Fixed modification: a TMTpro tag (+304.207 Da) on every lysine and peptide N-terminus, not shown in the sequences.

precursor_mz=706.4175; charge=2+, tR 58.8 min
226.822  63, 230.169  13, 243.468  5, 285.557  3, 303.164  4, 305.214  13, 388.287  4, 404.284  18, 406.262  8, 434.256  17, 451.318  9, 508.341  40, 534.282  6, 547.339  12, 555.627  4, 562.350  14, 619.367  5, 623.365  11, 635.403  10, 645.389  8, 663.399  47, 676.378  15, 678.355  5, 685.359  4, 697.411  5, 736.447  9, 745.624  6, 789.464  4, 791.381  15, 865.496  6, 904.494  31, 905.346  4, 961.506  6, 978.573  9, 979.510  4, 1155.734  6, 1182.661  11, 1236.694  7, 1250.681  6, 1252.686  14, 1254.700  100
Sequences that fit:
  EIELN(deam)GK	0.50
  ELELN(deam)GK	0.50
Precursor neutral mass: 1410.820 Da
Fragment assignments (best match): 305.214 is tag ion, 406.262 is a1, 434.256 is b1, 451.318 is y1, 508.341 is y2, 547.339 is b2, 623.365 is y3, 676.378 is b3, 697.411 is prec-H2O²⁺, 736.447 is y4, 789.464 is b4, 865.496 is y5, 904.494 is b5, 961.506 is b6, 978.573 is y6

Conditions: The peptides result from digestion with trypsin. The spectra were recorded on Orbitrap Fusion Lumos.